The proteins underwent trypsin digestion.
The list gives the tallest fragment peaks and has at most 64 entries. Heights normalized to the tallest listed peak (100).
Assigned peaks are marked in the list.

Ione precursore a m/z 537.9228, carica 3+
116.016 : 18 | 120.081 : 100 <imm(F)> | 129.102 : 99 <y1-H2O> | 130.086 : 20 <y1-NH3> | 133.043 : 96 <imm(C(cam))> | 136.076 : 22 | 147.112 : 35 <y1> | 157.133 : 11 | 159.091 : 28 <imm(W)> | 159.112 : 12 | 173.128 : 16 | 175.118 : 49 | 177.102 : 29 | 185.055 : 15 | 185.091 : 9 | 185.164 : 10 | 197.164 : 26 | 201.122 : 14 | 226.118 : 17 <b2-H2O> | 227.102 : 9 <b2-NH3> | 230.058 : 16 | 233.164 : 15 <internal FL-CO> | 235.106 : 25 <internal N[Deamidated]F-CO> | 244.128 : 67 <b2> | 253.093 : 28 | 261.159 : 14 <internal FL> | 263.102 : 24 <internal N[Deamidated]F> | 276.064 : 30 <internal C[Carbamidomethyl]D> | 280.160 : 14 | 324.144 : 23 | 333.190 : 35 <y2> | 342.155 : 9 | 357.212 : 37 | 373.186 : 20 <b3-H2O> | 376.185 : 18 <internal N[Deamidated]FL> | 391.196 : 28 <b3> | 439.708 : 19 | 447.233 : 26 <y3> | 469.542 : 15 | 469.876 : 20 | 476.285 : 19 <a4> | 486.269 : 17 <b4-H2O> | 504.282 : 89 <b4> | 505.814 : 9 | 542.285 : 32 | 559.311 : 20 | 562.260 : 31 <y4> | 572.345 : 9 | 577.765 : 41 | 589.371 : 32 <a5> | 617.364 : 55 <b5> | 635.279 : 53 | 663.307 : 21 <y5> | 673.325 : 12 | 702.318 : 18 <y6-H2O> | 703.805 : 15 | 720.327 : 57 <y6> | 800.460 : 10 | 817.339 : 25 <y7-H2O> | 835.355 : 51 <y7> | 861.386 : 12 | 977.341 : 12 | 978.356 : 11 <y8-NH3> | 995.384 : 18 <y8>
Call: KN[Deamidated]FLIC[Carbamidomethyl]DGTDNWK
Confidence in the match: 99%
Modifications: deamidation on N2 and carbamidomethylation on C6 | Formula: C71H106N18O23S | Calculated monoisotopic mass: 1610.7399 Da | Explained intensity: 64% | Bonds covered: 11 of 12 | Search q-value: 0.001 | Precursor neutral mass: 1610.747 Da | Order not fixed by the main ion series: K1-N2